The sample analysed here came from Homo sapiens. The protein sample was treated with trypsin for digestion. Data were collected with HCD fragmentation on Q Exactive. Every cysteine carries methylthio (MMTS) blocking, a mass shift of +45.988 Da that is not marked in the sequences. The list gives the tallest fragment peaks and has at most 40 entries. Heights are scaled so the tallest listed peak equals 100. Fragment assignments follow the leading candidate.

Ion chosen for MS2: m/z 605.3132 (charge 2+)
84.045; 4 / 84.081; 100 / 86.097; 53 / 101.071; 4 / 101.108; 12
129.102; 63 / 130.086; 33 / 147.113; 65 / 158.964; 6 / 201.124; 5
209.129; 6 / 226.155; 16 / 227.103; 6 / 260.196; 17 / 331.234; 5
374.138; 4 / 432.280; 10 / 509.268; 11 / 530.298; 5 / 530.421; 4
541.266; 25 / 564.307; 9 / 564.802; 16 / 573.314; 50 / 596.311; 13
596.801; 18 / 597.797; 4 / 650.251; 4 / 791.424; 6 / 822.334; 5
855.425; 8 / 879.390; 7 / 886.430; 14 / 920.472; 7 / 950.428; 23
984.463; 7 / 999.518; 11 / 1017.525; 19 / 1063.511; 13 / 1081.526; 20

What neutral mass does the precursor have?
M = (m/z − 1.00728) × 2 = 1208.612 Da.

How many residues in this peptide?
10 residues long.

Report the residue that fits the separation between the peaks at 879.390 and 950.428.
That is a gap of 71.038, so it matches alanine (A) (residue mass 71.037).

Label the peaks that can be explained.
147.113 (y1), 260.196 (y2), 331.234 (y3), 432.280 (y4), 855.425 (y7), 984.463 (y8), 1081.526 (y9), 541.266 (y9++), 226.155 (b2), 879.390 (b7), 950.428 (b8), 1063.511 (b9), 129.102 (y1-H2O), 130.086 (y1-NH3), 791.424 (y7-CH4SO), 920.472 (y8-CH4SO), 1017.525 (y9-CH4SO), 509.268 (y9-CH4SO++), 209.129 (b2-NH3), 886.430 (b8-CH4SO), 999.518 (b9-CH4SO), 101.108 (a1), 573.314 (p-CH4SO++), 596.311 (p-H2O++), 596.801 (p-NH3++), 227.103 (int PE), 374.138 (int PEM[Oxidation]), 650.251 (int PEM[Oxidation]FE), 84.045 (imm(E-H2O)), 84.081 (imm(K-NH3)), 86.097 (imm(L/I))

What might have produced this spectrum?
KPEM[Oxidation]FETAIK (prob. 99%)

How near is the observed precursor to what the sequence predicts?
Expected m/z 605.3128; deviation +0.6 ppm.